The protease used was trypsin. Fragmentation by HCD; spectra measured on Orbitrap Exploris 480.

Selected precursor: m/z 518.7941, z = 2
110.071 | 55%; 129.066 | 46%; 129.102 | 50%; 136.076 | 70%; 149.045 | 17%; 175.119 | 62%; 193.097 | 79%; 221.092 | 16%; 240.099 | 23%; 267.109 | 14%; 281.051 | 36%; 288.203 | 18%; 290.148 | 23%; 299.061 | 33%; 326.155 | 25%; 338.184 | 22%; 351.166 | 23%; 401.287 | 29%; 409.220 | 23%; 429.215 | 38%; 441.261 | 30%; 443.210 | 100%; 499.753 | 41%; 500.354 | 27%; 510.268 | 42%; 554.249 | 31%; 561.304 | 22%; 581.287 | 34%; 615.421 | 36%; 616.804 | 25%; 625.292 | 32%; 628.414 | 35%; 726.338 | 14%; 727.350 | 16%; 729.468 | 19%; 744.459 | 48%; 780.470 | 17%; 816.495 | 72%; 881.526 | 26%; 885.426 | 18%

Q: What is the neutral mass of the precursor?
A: M = (m/z − 1.00728) × 2 = 1035.574 Da.

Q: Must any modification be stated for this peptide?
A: Nope.

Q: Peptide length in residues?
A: A total of 9 residues.

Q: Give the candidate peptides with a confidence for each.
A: {"GYSTQVLLR": 0.99}

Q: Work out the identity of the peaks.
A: 136.08: imm(Y), 175.12: y1, 193.10: a2, 221.09: b2, 288.20: y2, 401.29: y3, 500.35: y4, 628.41: y5, 729.47: y6, 816.50: y7
Further peaks fit a co-eluting peptide: RHEMPPHIYAITDTAYR, charge 4, m/z 518.51; its peaks: 338.18: y2, 409.22: y3, 510.27: y4, 554.25: b4, 625.29: y5, 726.34: y6